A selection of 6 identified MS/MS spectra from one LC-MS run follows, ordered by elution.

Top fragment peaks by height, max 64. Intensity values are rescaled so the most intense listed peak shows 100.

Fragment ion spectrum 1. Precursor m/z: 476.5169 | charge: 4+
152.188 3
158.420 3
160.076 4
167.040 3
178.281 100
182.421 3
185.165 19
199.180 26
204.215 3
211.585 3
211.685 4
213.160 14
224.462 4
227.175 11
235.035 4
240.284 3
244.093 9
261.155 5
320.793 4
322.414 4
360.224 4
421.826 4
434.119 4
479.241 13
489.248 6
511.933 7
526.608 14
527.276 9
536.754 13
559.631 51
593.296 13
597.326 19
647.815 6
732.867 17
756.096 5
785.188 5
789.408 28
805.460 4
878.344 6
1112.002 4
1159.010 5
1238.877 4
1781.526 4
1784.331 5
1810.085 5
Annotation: 261.155 is y2 | 360.224 is y3 | 647.815 is y11^2 | 732.867 is y13^2 | 789.408 is y14^2 | 526.608 is y14^3 | 559.631 is y15^3 | 597.326 is y16^3 | 227.175 is b2 | 199.180 is a2
Sequences that fit:
1. ILVLAVHPHM[Oxidation]ETSVVNK (strong, 90%)
Mods: oxidation on M10 | Monoisotopic mass: 1902.0397 Da | Error: -0.6 ppm | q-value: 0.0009 | Protein match: General stress protein 14 (ywrO, P80871) | Neutral mass: 1902.038 Da

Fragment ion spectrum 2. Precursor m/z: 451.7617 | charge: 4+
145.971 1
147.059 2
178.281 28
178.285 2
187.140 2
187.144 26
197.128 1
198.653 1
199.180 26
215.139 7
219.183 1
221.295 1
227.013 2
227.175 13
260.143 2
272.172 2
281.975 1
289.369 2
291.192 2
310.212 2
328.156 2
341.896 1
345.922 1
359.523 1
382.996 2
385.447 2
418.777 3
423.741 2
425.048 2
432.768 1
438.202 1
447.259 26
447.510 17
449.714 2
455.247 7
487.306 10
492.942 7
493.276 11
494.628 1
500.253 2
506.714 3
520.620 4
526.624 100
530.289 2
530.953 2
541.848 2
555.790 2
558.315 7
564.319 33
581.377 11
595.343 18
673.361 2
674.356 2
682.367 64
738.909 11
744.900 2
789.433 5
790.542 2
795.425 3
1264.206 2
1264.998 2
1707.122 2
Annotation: 272.172 is y2 | 581.377 is y5 | 291.192 is y5^2 | 418.777 is y7^2 | 487.306 is y8^2 | 595.343 is y10^2 | 682.367 is y11^2 | 455.247 is y11^3 | 738.909 is y12^2 | 492.942 is y12^3 | 789.433 is y13^2 | 526.624 is y13^3 | 564.319 is y14^3 | 227.175 is b2 | 673.361 is y11-H2O^2 | 310.212 is b3-H2O | 199.180 is a2 | 447.259 is precursor-H2O^4 | 447.510 is precursor-NH3^4 | 187.144 is internal LT-CO | 197.128 is internal VP | 215.139 is internal LT | 493.276 is y12^3+i
Sequences that fit:
1. ILTIC[+71.0371]SEHRVPIVPR (strong, 90%)
Protein match: Glycolate oxidase subunit GlcD (glcD, P94535) | Neutral mass: 1803.018 Da

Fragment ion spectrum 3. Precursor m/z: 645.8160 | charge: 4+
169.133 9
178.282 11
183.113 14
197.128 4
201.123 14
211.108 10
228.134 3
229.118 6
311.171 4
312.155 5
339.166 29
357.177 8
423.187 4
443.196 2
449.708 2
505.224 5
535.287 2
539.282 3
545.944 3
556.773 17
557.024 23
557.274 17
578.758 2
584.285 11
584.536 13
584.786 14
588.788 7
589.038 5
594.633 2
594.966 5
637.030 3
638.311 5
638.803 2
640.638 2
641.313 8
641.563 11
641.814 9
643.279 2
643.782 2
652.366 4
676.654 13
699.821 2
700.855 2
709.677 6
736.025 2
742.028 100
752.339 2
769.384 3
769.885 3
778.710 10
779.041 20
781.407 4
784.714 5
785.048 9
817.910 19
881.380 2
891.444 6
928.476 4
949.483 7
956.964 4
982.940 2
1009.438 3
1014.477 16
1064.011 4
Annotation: 949.483 is y7 | 700.855 is y11^2 | 769.384 is y12^2 | 817.910 is y13^2 | 891.444 is y14^2 | 594.633 is y14^3 | 956.964 is y15^2 | 638.311 is y15^3 | 1014.477 is y16^2 | 676.654 is y16^3 | 1064.011 is y17^2 | 709.677 is y17^3 | 742.028 is y18^3 | 556.773 is y18^4 | 784.714 is y19^3 | 588.788 is y19^4 | 229.118 is b2 | 357.177 is b3 | 641.814 is y10-NH3^2 | 211.108 is b2-H2O | 339.166 is b3-H2O | 535.287 is b5-H2O | 201.123 is a2 | 641.563 is precursor-NH3^4 | 169.133 is internal PV-CO | 197.128 is internal PV | 228.134 is internal VQ | 312.155 is internal PVD | 443.196 is internal PVDM | 557.024 is y18^4+i | 557.274 is y18^4+2i | 589.038 is y19^4+i | 594.966 is y14^3+i | 769.885 is y12^2+i | 785.048 is y19^3+i
Sequences that fit:
1. EVQPVDMFPHTNHVEC[+71.0371]C[+71.0371]VLIK (strong, 90%)
Protein match: 23S rRNA (uracil-C(5))-methyltransferase RlmCD (rlmCD, O31503) | Neutral mass: 2579.235 Da

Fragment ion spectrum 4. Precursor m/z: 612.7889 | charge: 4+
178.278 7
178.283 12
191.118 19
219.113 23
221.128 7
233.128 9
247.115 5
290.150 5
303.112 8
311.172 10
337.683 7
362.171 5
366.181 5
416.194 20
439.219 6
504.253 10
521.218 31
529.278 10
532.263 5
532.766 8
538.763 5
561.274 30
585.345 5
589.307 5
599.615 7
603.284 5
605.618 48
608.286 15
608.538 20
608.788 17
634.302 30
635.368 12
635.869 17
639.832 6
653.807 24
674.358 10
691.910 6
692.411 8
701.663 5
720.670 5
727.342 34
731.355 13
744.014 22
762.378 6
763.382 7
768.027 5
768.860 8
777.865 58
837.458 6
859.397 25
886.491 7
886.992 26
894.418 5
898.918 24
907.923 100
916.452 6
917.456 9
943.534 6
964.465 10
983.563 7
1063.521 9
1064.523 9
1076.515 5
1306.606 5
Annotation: 439.219 is y3 | 1076.515 is y8 | 538.763 is y8^2 | 603.284 is y9^2 | 1306.606 is y10 | 653.807 is y10^2 | 727.342 is y11^2 | 777.865 is y12^2 | 859.397 is y13^2 | 907.923 is y14^2 | 605.618 is y14^3 | 964.465 is y15^2 | 744.014 is y18^3 | 219.113 is b2 | 290.150 is b3 | 521.218 is b5 | 634.302 is b6 | 731.355 is b7 | 894.418 is b8 | 768.860 is y12-H2O^2 | 898.918 is y14-H2O^2 | 191.118 is a2 | 608.286 is precursor-H2O^4 | 608.538 is precursor-NH3^4 | 303.112 is internal AGC[+71.0371] | 362.171 is internal PYT | 416.194 is internal AGC[+71.0371]L | 608.788 is precursor-NH3^4+i
Sequences that fit:
1. FAAGC[+71.0371]LPYTFTEYSHHLYEK (strong, 90%)
Protein match: Uncharacterized protein YwqB (ywqB, P96714) | Neutral mass: 2447.126 Da

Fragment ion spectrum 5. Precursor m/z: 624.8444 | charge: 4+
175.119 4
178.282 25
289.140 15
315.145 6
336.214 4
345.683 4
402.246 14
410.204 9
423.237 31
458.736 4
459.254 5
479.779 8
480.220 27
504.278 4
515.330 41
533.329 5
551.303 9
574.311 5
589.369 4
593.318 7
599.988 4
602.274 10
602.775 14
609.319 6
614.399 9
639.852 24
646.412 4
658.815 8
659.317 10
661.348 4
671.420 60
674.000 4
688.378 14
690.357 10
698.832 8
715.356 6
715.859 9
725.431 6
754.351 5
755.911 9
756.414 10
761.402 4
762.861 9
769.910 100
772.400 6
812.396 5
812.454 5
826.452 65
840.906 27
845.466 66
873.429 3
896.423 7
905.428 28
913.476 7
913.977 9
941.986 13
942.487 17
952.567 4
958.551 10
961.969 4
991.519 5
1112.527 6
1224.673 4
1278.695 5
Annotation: 175.119 is y1 | 402.246 is y3 | 515.330 is y4 | 614.399 is y5 | 671.420 is y6 | 336.214 is y6^2 | 845.466 is y7 | 423.237 is y7^2 | 958.551 is y8 | 479.779 is y8^2 | 315.145 is b2 | 1278.695 is b11 | 639.852 is b11^2 | 688.378 is b12^2 | 459.254 is b12^3 | 769.910 is b13^2 | 826.452 is b14^2 | 551.303 is b14^3 | 913.476 is b15^2 | 609.319 is b15^3 | 941.986 is b16^2 | 991.519 is b17^2 | 661.348 is b17^3 | 761.402 is b13-NH3^2 | 913.977 is b15^2+i | 942.487 is b16^2+i
Sequences that fit:
1. WQKPTRVPGVEPYIC[+71.0371]GVINLR (strong, 90%)
Protein match: Chemotaxis protein CheW (cheW, P39802) | Neutral mass: 2495.348 Da

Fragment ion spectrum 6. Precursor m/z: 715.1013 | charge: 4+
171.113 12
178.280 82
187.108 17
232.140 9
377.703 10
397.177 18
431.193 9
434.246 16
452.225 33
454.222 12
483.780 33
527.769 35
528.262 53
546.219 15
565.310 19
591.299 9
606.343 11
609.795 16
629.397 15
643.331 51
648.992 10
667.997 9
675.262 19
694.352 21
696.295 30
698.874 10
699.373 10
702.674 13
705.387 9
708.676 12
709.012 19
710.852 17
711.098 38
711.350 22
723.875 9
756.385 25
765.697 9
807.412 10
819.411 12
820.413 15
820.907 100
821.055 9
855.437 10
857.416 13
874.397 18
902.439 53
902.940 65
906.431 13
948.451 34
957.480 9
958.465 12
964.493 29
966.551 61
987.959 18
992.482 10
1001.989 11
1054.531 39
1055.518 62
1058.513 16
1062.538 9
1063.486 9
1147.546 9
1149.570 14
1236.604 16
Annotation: 232.140 is y2 | 452.225 is y4 | 565.310 is y5 | 957.480 is y8 | 1054.531 is y9 | 527.769 is y9^2 | 377.703 is b6^2 | 434.246 is b7^2 | 966.551 is b8 | 483.780 is b8^2 | 698.874 is b12^2 | 756.385 is b13^2 | 820.907 is b14^2 | 902.439 is b15^2 | 667.997 is b17^3 | 992.482 is b17-H2O^2 | 710.852 is precursor-NH3^4 | 431.193 is internal PFAD | 546.219 is internal PFADD | 675.262 is internal PFADDE | 699.373 is b12^2+i | 711.098 is precursor-NH3^4+i | 711.350 is precursor-NH3^4+2i | 902.940 is b15^2+i
Sequences that fit:
1. RFIAHELVPFADDEYPTYQIGYGR (very strong, 99%)
Mods: none | Monoisotopic mass: 2856.3871 Da | Error: -3.9 ppm | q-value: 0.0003 | Protein match: Uncharacterized protein YjcH (yjcH, O31630) | Neutral mass: 2856.376 Da

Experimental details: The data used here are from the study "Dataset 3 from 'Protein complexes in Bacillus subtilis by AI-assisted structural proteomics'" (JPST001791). The biological material was derived from Bacillus subtilis subsp. subtilis str. 168. Experimental condition: strain: 168; material: cells, soluble proteome; treatment: in-cell crosslinking with DSSO; extract: crosslinked peptides enriched by cation exchange and size exclusion chromatography. Enzymatic digestion was performed using trypsin. Acquisition was done on Orbitrap Fusion Lumos.